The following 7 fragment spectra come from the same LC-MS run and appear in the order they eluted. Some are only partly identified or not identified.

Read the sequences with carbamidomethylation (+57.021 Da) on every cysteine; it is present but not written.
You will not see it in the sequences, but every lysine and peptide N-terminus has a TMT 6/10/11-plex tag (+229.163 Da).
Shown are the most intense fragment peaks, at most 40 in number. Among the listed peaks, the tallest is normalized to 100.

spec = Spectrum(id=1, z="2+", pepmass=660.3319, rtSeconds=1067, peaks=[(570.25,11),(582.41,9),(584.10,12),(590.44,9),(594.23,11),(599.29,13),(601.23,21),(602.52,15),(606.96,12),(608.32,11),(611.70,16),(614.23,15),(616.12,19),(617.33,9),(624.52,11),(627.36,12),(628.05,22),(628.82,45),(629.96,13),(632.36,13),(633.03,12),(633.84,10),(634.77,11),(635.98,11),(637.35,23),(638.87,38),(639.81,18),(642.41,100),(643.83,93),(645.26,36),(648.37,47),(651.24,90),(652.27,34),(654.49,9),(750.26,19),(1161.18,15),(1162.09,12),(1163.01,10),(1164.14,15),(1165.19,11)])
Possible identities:
  EGSSCPGQLR (60%)
  none of these (40%)
Assignments: parent-H2O++ = 651.24; b5 = 750.26; y5 = 570.25; b4 = 590.44

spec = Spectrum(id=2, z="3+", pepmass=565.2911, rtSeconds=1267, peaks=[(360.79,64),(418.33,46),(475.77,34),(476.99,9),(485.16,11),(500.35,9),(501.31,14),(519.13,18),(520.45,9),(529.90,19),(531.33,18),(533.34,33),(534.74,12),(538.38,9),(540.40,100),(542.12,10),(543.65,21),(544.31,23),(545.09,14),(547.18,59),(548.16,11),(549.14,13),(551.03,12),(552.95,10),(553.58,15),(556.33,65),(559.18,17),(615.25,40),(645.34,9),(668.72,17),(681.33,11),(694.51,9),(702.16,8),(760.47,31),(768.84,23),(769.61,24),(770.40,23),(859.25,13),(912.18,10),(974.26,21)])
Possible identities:
  QAADEDDKGMR (99%)
Bonds covered: 7 of 10 | Residues the ladder does not order: K8-M10
Assignments: y7++ = 540.40; y7+++ or y4++ = 360.79; y5++ = 418.33; b4 = 615.25; y6++ = 475.77; b10++ = 760.47; b7 = 974.26; parent-H2O+++ = 559.18; y10++ = 668.72; b6 = 859.25; b3 = 500.35

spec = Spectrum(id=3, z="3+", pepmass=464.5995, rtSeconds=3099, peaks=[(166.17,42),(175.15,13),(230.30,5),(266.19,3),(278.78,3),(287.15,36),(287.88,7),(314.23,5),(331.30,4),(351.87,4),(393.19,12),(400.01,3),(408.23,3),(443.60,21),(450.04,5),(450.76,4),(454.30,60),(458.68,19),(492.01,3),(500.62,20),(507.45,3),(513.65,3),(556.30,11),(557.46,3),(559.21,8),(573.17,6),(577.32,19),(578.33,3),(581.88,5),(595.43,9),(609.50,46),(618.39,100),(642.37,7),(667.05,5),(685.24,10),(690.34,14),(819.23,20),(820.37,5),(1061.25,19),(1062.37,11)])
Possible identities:
  YPSLELERR (99%)
Bonds covered: 6 of 8 | Residues the ladder does not order: P2-S3, L6-E7
Assignments: b8++ = 609.50; y2++ = 166.17; y4++ = 287.15; y8++ = 500.62; b5 = 819.23; parent-H2O+++ = 458.68; b3 = 577.32; b4 = 690.34; y1 = 175.15; b1 = 393.19; y4-NH3 = 556.30; y5-NH3 = 685.24; b3-H2O = 559.21; y4 = 573.17; b5 isotope = 820.37; y2-NH3 = 314.23; y2 = 331.30; y5++ = 351.87; b3 isotope = 578.33; y6++ = 408.23; y4-NH3 isotope = 557.46

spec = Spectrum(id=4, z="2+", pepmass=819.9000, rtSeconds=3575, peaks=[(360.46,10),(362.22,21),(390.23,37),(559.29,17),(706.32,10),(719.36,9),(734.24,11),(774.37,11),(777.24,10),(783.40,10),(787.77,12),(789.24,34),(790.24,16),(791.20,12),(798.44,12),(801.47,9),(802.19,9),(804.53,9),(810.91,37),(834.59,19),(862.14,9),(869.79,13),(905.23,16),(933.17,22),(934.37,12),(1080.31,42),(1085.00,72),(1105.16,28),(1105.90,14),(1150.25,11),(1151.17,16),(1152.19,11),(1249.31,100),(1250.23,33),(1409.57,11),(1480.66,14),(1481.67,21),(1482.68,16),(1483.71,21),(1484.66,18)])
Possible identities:
  CPSCGAAFPSSLR (99%)
Bonds covered: 5 of 12 | Residues the ladder does not order: P2-C4, G5-A6, P9-R13
Assignments: y12 = 1249.31; b8 = 1080.31; parent-H2O++ = 810.91; b1 = 390.23; y12 isotope = 1250.23; b7 = 933.17; a1 = 362.22; y5 = 559.29; y9 = 905.23; b7 isotope = 934.37; b4 = 734.24; y7 = 777.24; y6 = 706.32; b6 = 862.14

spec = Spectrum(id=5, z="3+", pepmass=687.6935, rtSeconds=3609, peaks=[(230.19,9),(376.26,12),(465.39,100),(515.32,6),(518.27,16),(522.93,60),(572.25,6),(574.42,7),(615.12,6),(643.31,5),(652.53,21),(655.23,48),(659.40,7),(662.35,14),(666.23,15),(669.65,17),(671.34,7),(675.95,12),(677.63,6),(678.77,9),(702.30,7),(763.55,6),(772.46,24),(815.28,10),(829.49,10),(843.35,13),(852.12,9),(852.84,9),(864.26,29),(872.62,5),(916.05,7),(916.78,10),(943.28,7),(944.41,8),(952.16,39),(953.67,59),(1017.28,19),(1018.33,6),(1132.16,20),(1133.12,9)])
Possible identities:
  SSNPSISDDSYFRK (99%)
Bonds covered: 9 of 13 | Residues the ladder does not order: S7-D8, S10-R13
Assignments: y5++ = 465.39; y6++ = 522.93; y13-NH3++ or y13-H2O++ = 864.26; y11++ = 772.46; b9 = 1132.16; b8 = 1017.28; b3 = 518.27; y3-NH3 = 662.35; b13++ = 843.35; y1 = 376.26; y12++ = 829.49; b6 = 815.28; b9 isotope = 1133.12; b5 = 702.30; y9-H2O++ = 671.34; b8 isotope = 1018.33; b4 = 615.12; y13++ = 872.62

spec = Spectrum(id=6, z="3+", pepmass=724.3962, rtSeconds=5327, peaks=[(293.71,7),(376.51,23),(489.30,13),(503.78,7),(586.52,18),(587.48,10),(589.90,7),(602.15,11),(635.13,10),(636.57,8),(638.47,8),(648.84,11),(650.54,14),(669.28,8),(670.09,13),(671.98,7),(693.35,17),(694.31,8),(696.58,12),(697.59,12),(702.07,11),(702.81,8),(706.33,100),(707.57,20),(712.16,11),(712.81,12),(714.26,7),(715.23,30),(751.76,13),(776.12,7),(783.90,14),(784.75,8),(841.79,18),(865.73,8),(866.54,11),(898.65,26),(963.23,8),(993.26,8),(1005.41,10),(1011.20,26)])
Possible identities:
  ASPTSDFASPTYDLIK (75%)
  MVCSIQDDLPFFLK (5%)
  none of these (20%)
Assignments (top candidate): b15++ = 898.65; y1 = 376.51; b4 = 586.52; y2 = 489.30; b8++ = 503.78; b4++ = 293.71

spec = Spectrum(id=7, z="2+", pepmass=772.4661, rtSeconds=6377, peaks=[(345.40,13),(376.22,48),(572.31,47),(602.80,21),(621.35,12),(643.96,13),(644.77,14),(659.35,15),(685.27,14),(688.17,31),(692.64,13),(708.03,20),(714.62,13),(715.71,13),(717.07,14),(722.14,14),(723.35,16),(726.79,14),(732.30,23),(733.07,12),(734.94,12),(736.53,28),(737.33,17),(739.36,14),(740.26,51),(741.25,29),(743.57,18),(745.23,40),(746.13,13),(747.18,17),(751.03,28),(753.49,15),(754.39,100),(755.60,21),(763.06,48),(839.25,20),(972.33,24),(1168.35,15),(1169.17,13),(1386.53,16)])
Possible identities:
  DWLQSLPVK (95%)
Bonds covered: 3 of 8 | Residues the ladder does not order: D1-S5, P7-V8
Assignments: b4-H2O or y5-H2O = 754.39; parent-H2O++ = 763.06; y1 = 376.22; y3 = 572.31; b6 = 972.33; b8 = 1168.35; y4 = 685.27; b8 isotope = 1169.17

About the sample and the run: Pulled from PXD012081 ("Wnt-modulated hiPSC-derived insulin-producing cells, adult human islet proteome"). The sample is from Homo sapiens. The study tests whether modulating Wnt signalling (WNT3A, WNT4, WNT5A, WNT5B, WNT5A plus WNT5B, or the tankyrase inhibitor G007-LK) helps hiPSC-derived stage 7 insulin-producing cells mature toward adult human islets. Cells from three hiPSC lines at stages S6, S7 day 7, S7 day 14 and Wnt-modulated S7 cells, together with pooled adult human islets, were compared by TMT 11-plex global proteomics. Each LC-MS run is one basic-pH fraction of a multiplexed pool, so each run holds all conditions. The sample: run type: fraction series; material: hiPSC-derived pancreatic endocrine cells and adult pancreatic islets (mixed in TMT pool); extract: basic pH reversed-phase peptide fraction. Protein digestion was performed with trypsin. MS2 spectra: CID, acquired on Orbitrap Fusion. Fragment masses are of low resolution, good to about 0.5 m/z.